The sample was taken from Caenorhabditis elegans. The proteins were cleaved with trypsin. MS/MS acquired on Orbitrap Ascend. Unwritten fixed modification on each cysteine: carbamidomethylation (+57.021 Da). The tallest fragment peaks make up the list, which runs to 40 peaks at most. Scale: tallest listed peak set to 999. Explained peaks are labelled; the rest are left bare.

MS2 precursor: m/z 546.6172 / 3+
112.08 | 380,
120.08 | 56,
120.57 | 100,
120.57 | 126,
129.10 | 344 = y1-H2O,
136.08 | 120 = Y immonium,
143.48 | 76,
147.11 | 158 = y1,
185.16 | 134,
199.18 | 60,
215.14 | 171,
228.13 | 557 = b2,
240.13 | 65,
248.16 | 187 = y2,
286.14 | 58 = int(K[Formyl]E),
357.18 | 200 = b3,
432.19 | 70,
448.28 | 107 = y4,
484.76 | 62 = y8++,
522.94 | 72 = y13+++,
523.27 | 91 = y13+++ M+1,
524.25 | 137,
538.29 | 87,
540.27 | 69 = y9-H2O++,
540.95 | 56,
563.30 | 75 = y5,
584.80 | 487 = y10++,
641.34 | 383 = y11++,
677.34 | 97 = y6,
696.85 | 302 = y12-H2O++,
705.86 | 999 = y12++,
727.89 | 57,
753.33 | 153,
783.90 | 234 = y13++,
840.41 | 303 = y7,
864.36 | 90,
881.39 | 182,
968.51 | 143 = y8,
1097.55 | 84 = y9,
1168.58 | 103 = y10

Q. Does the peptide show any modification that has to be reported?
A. Yes, specifically formylation on K2.

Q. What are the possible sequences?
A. AK[Formyl]EIAEKYNDTVTK, good, 90%